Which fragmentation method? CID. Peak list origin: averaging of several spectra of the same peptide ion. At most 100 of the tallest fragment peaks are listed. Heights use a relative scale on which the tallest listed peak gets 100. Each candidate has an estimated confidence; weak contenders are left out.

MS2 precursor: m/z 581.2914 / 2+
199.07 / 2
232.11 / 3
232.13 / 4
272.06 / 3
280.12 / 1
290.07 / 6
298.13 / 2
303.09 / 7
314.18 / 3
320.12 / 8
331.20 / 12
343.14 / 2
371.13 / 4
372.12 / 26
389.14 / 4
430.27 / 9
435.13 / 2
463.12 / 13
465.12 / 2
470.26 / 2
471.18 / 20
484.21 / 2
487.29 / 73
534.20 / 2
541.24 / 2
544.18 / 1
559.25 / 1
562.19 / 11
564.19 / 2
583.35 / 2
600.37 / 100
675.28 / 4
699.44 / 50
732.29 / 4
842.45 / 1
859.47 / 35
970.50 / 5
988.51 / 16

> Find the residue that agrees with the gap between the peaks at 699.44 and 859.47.
The gap is 160.03, which matches cysteine (C) with carbamidomethylation, residue mass 160.03.

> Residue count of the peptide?
Peptide length = 10 residues.

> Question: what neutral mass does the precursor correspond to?
That works out to 1160.568 Da: (m/z − 1.00728) × 2.

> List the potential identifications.
[Acetyl]-MEC[Carbamidomethyl]VLGVVGR
Assignment confidence: very high

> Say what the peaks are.
- y2, 232.13
- int EC[Carbamidomethyl]-H2O, 272.06
- int EC[Carbamidomethyl], 290.07
- b2, 303.09
- y3-NH3, 314.18
- y3, 331.20
- int EC[Carbamidomethyl]V-H2O, 371.13
- int EC[Carbamidomethyl]V, 389.14
- y4, 430.27
- a3, 435.13
- b3, 463.12
- y5-NH3, 470.26
- y5, 487.29
- a4, 534.20
- b4-H2O, 544.18
- b4, 562.19
- y6-NH3, 583.35
- y6, 600.37
- b5, 675.28
- y7, 699.44
- b6, 732.29
- y8-NH3, 842.45
- y8, 859.47
- y9-H2O, 970.50
- y9, 988.51

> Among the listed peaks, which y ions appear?
y2, y3, y4, y5, y6, y7, y8 and y9.

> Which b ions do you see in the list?
b2, b3, b4, b5 and b6.

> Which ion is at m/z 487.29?
Ion y5 is the peak at m/z 487.29: the last 5 residues (GVVGR), charge 1+.

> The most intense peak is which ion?
m/z 600.37 is assigned as y6, that is, the last 6 residues (LGVVGR), charge 1+.